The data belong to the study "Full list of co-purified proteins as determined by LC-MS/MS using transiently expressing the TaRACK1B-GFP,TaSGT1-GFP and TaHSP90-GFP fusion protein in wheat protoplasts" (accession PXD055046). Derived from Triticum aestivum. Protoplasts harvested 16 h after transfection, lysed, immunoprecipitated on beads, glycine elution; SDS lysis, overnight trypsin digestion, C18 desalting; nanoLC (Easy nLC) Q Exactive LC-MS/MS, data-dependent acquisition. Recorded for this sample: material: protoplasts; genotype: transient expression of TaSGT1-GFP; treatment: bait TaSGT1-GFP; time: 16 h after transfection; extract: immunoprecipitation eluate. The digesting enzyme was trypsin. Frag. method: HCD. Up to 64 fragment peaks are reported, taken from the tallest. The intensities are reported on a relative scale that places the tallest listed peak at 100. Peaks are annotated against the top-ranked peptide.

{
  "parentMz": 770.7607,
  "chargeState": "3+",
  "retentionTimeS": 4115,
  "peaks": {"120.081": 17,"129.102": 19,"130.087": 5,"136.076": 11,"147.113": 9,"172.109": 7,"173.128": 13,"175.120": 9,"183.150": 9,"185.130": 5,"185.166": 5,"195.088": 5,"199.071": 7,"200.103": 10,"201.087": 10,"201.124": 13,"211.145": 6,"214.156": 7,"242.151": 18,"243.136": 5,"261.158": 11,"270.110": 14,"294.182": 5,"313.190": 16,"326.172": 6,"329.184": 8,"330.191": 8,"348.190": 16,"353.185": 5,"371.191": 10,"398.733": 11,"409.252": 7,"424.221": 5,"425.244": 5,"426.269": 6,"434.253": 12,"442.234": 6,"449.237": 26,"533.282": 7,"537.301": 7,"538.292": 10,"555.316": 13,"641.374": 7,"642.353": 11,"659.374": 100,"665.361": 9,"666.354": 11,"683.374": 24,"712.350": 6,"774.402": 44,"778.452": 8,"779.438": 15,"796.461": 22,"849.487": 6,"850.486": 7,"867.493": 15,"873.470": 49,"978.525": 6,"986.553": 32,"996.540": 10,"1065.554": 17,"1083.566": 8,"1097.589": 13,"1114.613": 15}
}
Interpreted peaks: y1-H2O at 129.102; y1-NH3 at 130.087; y1 at 147.113; a2 at 172.109; internal SL-CO at 173.128; internal PL-CO at 183.150; internal AL at 185.130; b2 at 200.103; internal AE at 201.087; internal SL at 201.124; internal PL at 211.145; internal QL-CO at 214.156; internal QL at 242.151; internal LE at 243.136; y2 at 261.158; b3 at 313.190; internal DPL at 326.172; internal SLQ at 329.184; y6 2+ at 330.191; y3 at 348.190; internal LEQ-H2O at 353.185; internal LEQ at 371.191; internal LVDP at 425.244; b4 at 426.269; internal EQLA at 442.234; y4 at 449.237; b5-H2O at 537.301; b5-NH3 at 538.292; b5 at 555.316; y6-NH3 at 642.353; y6 at 659.374; b6-H2O at 665.361; b6-NH3 at 666.354; b6 at 683.374; y7 at 774.402; b7-H2O at 778.452; b7-NH3 at 779.438; b7 at 796.461; b8-H2O at 849.487; b8 at 867.493; y8 at 873.470; b9-H2O at 978.525; y9 at 986.553; b9 at 996.540; b10-H2O at 1065.554; b10 at 1083.566; y10-NH3 at 1097.589; y10 at 1114.613
Top hit: QALLEQLAESLQLVDPLTSNK
Assignment confidence: very likely, 90%
Modified residues: none | Mass error: +5.4 ppm | Bonds covered: 18 of 20 | Neutral mass: 2309.260 Da | Residues whose order the peaks leave open: Q1-A2, P16-L17